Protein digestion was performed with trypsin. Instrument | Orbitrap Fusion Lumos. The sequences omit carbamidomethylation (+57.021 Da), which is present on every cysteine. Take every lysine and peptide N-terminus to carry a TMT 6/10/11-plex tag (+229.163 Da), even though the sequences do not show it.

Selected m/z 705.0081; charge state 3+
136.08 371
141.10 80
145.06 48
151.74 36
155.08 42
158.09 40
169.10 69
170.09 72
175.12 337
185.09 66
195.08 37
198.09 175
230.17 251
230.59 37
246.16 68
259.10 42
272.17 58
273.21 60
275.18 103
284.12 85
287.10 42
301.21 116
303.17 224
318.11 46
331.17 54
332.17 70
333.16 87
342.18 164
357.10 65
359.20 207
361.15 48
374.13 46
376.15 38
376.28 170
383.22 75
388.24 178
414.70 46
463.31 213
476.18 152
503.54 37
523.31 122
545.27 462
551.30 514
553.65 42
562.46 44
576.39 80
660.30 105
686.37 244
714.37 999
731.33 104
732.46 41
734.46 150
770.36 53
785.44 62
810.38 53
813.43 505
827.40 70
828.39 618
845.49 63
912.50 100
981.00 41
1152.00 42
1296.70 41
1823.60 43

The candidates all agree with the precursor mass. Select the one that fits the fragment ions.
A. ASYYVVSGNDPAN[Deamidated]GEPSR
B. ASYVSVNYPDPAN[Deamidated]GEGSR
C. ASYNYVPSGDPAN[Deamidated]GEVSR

A

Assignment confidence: 0.99
Assigned peaks: y1 at 175.12, y3 at 359.20, y5 at 545.27, y6 at 660.30, y7 at 731.33, y8 at 828.39, y8^2 at 414.70, b1 at 301.21, b2 at 388.24, b3 at 551.30, b4 at 714.37, b5 at 813.43, b6 at 912.50, y1-NH3 at 158.09, y3-NH3 at 342.18, y8-H2O at 810.38, a1 at 273.21, a3 at 523.31, a4 at 686.37, a5 at 785.44, PA-CO internal at 141.10, SG internal at 145.06, PA internal at 169.10, PS internal at 185.09, SGN internal at 259.10, DPA internal at 284.12, GND internal at 287.10, SGND internal at 374.13, immonium Y at 136.08, intact tag at 230.17